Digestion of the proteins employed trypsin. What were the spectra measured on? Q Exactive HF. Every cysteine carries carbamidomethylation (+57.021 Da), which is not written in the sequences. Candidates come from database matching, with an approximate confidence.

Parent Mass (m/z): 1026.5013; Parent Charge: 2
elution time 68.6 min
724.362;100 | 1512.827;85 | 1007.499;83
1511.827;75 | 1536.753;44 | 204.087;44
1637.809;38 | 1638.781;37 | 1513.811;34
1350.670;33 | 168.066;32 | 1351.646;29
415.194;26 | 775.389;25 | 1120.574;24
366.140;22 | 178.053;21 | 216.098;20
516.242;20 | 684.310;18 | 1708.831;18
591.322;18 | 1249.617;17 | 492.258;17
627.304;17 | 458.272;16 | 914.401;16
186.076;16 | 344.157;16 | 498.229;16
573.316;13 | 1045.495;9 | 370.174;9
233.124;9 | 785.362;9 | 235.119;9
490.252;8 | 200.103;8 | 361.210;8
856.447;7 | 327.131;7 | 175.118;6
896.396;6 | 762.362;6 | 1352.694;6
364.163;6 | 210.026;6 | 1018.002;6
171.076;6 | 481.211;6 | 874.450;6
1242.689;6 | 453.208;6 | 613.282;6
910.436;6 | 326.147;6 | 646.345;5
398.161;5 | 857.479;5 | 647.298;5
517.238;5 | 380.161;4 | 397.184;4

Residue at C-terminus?
Aspartate (D).

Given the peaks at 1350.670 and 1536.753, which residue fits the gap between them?
Difference 186.083, in line with tryptophan (W) (residue mass 186.079).

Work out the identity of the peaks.
y3+ +KVD at 361.210 | y4+ +E at 490.252 | y5+ +H at 627.304 | y6+ +P at 724.362 | y7+ +W at 910.436 | y8+ +P at 1007.499 | y9+ +L at 1120.574 | y10+ +E at 1249.617 | y11+ +T at 1350.670 | y12+ +W at 1536.753 | y13+ +T at 1637.809 | y14+ +A at 1708.831 | b3+ +SGA at 216.098 | b4+ +Q at 344.157 | b5+ +A at 415.194 | b6+ +T at 516.242 | b10+ at 1045.495 | b4-H2O+ at 326.147 | b4-NH3+ at 327.131 | b5-H2O+ at 397.184 | b6-H2O+ at 498.229 | b7-H2O+ at 684.310 | b8-H2O+ at 785.362 | b9-H2O+ at 914.401 | internal-AQ at 200.103 | internal-PH at 235.119 | internal-PHE at 364.163 | internal-PHEK at 492.258 | internal-PHEKV at 591.322 | internal-PWPHE at 647.298 | internal-PWPHEK at 775.389

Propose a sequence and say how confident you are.
SGAQATWTELPWPHEKVD
Estimated confidence: probable, 90%
Other possibilities: none